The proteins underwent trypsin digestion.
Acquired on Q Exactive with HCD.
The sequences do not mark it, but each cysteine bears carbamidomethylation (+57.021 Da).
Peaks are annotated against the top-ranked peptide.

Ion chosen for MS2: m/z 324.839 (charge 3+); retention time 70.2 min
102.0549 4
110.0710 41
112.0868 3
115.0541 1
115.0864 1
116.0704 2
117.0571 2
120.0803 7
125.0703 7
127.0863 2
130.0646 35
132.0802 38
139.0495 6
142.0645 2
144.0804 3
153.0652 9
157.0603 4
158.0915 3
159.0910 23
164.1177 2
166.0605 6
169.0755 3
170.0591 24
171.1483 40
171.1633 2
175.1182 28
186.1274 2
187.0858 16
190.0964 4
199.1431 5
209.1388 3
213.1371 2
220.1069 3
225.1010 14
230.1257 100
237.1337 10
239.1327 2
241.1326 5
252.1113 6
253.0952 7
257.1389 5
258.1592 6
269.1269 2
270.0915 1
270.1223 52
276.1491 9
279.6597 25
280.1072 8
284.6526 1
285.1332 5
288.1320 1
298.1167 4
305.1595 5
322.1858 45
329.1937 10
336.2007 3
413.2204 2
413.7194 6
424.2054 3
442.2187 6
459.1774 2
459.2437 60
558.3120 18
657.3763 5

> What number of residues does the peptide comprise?
Peptide length = 7 residues.

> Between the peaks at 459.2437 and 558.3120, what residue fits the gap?
A difference of 99.0683 is observed; it matches valine (V), residue mass 99.0684.

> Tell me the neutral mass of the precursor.
The m/z less the proton mass (1.00728), all multiplied by 3, is 971.495 Da.

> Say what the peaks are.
{"175.1182": "y1 +R", "322.1858": "y2 +F", "459.2437": "y3 +H", "230.1257": "y3²⁺", "558.3120": "y4 +V", "279.6597": "y4²⁺", "657.3763": "y5 +V", "329.1937": "y5²⁺", "158.0915": "y1-NH3", "305.1595": "y2-NH3", "442.2187": "y3-NH3", "413.7194": "y6-NH3²⁺", "298.1167": "b2-H2O", "102.0549": "a1", "288.1320": "a2", "171.1483": "VV-CO internal", "199.1431": "VV internal", "209.1388": "VH-CO internal", "237.1337": "VH internal", "257.1389": "HF-CO internal", "285.1332": "HF internal", "336.2007": "VVH internal", "110.0710": "imm H", "112.0868": "imm R-NH3", "120.0803": "imm F", "159.0910": "imm W"}

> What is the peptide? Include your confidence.
#1 EWVVHFR (confident)

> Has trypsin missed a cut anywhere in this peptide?
None were missed.